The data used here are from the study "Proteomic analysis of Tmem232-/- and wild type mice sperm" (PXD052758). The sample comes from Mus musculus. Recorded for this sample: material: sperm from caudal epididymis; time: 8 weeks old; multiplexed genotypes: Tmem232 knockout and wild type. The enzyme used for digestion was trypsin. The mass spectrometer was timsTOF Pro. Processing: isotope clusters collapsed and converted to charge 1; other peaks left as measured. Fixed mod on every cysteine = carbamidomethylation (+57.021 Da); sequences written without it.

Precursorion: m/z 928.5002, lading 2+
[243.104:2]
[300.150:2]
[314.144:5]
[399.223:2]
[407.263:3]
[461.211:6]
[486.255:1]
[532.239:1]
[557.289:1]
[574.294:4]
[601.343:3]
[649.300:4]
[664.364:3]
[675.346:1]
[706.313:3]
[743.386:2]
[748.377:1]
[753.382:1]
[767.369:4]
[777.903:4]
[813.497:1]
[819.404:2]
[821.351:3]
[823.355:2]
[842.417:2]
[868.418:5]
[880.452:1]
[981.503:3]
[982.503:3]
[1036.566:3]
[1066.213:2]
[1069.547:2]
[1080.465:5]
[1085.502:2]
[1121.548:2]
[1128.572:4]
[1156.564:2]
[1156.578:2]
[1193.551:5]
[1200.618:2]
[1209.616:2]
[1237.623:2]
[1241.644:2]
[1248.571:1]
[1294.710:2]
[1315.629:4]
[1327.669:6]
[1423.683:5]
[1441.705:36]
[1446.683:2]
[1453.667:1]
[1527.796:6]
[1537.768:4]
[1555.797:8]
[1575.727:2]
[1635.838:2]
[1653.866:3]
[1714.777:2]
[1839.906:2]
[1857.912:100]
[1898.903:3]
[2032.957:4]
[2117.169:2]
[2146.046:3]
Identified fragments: 314.144 b3; 461.211 b4; 574.294 b5; 675.346 b6; 819.404 b8; 1069.547 b10; 1156.578 b11; 1441.705 b14; 777.903 b15++; 1653.866 b16; 1237.623 b12-H2O; 1423.683 b14-H2O; 1537.768 b15-NH3; 1635.838 b16-H2O; 399.223 int. VADL
Rank 1: NQAFLTGSHISVADLVAI (0.99)
Mods: none
Precursor mass error: +1.0 ppm
Backbone bonds with an ion: 10 of 17
Specificity: one end was not made by the enzyme
Residues whose order the peaks leave open: N1-A3, G7-S8, H9-I10, V12-D14, A17-I18